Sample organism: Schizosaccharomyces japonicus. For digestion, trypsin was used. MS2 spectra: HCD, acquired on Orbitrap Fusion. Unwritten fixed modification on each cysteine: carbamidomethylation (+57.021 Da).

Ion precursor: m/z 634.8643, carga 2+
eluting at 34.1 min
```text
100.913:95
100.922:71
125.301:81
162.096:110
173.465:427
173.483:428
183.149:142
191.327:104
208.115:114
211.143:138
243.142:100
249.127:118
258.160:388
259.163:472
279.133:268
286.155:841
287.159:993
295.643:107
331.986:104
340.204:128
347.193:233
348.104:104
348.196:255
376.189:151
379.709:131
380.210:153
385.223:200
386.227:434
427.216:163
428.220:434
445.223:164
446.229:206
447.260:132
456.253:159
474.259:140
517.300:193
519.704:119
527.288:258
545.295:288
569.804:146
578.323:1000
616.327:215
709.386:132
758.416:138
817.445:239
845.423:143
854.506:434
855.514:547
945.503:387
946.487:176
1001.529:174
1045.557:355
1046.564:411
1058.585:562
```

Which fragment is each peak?
447.260 [y4] | 817.445 [y7 +EQL] | 945.503 [y8 +Q] | 1058.585 [y9 +L] | 578.323 [y10++ +P] | 211.143 [b2 +LP] | 709.386 [b6] | 569.804 [y10-NH3++] | 183.149 [a2]

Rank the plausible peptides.
  LPLQEQLTQAK: 99%

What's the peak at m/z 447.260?
Ion y4 is the peak at m/z 447.260: the last 4 residues (TQAK), charge 1+.